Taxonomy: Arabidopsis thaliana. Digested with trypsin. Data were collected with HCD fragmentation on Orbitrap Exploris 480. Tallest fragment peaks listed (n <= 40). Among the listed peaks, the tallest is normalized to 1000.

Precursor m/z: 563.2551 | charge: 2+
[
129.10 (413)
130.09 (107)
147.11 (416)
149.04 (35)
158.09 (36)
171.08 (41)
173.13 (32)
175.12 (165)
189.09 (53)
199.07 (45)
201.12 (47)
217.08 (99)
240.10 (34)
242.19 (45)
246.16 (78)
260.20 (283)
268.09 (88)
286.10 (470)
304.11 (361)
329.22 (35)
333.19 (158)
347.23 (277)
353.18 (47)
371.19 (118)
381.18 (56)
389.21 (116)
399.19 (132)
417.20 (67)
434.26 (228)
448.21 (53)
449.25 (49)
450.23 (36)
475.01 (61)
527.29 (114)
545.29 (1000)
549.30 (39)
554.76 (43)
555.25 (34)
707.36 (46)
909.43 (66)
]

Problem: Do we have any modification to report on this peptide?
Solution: None.

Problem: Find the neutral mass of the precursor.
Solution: Computed: 1124.496 Da. Method: (m/z − 1.00728) × 2.

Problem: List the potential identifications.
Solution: TDSDSAVTSSR 99%

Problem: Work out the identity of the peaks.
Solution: 158.09 is y(1)-NH3 | 175.12 is y(1) | 189.09 is a(2) | 199.07 is b(2)-H2O | 217.08 is b(2) | 286.10 is b(3)-H2O | 304.11 is b(3) | 450.23 is y(4) | 549.30 is y(5) | 707.36 is y(7) | 909.43 is y(9)

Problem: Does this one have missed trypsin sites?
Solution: No missed cleavages.